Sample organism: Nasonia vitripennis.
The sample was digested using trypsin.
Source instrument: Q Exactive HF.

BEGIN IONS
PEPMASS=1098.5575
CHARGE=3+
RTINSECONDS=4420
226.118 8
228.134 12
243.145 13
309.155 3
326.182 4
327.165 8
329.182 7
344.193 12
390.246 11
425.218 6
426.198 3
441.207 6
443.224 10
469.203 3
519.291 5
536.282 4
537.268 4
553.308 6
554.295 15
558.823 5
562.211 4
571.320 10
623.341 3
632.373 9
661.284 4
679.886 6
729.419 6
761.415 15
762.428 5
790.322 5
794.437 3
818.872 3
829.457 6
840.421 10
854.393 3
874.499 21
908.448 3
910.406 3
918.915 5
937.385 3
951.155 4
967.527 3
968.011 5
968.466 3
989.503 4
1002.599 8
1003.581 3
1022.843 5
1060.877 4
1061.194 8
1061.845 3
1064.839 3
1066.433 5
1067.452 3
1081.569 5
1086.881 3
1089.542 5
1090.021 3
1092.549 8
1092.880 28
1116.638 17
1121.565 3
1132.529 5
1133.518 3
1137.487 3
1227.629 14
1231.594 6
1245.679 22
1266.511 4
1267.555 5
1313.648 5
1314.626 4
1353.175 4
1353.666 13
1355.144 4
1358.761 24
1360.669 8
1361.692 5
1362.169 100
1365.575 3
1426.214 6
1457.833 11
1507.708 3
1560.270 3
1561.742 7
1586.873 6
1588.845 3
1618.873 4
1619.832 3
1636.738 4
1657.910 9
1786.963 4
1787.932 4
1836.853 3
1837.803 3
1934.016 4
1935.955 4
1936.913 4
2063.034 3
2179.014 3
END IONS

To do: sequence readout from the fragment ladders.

Neutral mass 3292.651 Da (precursor m/z 1098.5575, 3+).

The y ions, taken from the C-terminus, build up from water plus a proton (19.018):
y ion 390.246: +371.228 = an unassigned stretch
y ion 519.291: +129.045 = E
y ion 632.373: +113.082 = L/I
y ion 761.415: +129.042 = E
y ion 874.499: +113.084 = L/I
y ion 1002.599: +128.100 = K
y ion 1116.638: +114.039 = N
y ion 1245.679: +129.041 = E
y ion 1358.761: +113.082 = L/I
y ion 1457.833: +99.072 = V
y ion 1586.873: +129.040 = E
y ion 1657.910: +71.037 = A
y ion 1786.963: +129.053 = E
y ion 1934.016: +147.053 = F
What remains between the final y ion and the whole peptide (MH+)? 1359.64 = an unassigned stretch

Starting from a proton (1.007), the b series reads from the N-terminus:
b2 228.134: +227.127 = a gap that could be A + R, or L/I + N, or Q + V
b3 329.182: +101.048 = T
b4 443.224: +114.042 = N
b5 571.320: +128.096 = K
b ion 840.421: +269.101 = an unassigned stretch
b ion 1132.529: +292.108 = a gap that could be E + Y
b ion 1231.594: +99.065 = V
b ion 1507.708: +276.114 = a gap that could be E + F
b ion 1636.738: +129.030 = E

The complement of y 1934.016 lies 129.06 from b 1231.594: E

From these steps alone: <227.127>TNK<269.101><292.108>VEFEAEVLENKLELE<371.228>. Each L may be isoleucine.

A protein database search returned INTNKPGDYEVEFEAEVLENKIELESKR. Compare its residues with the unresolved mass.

- IN: calculated 227.127, observed 227.127
- PGD: calculated 269.101, observed 269.101
- YE: calculated 292.106, observed 292.108
- SKR: calculated 371.228, observed 371.228
Whole peptide: calculated 3292.646 Da, measured 3292.651.

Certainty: 0.99
Interpreted peaks: b2+ at 228.134, internal-NK at 243.145, internal-TNK-H2O at 326.182, b3+ at 329.182, internal-TNK at 344.193, y3+ at 390.246, b4-H2O+ at 425.218, b4-NH3+ at 426.198, b4+ at 443.224, y4+ at 519.291, b5-H2O+ at 553.308, b5-NH3+ at 554.295, y9++ at 558.823, internal-PGDYE at 562.211, b5+ at 571.320, y10++ at 623.341, y5+ at 632.373, internal-PGDYEV at 661.284, y11++ at 679.886, y12++ at 729.419, y6+ at 761.415, b14++ at 818.872, y14++ at 829.457, b8+ at 840.421, b15++ at 854.393, y7+ at 874.499, b16-NH3++ at 910.406, b16++ at 918.915, y8+ at 1002.599, y26+++ at 1022.843, y18++ at 1081.569, precursor-H2O+++ at 1092.549, precursor-NH3+++ at 1092.880, y9+ at 1116.638, b10+ at 1132.529, y20++ at 1227.629, b11+ at 1231.594, y10+ at 1245.679, y22++ at 1313.648, y23-H2O++ at 1353.175, y23-NH3++ at 1353.666, y11+ at 1358.761, y23++ at 1362.169, y24++ at 1426.214, y12+ at 1457.833, b13+ at 1507.708, b27++ at 1560.270, y13+ at 1586.873, b14+ at 1636.738, y14+ at 1657.910, y15+ at 1786.963, y16+ at 1934.016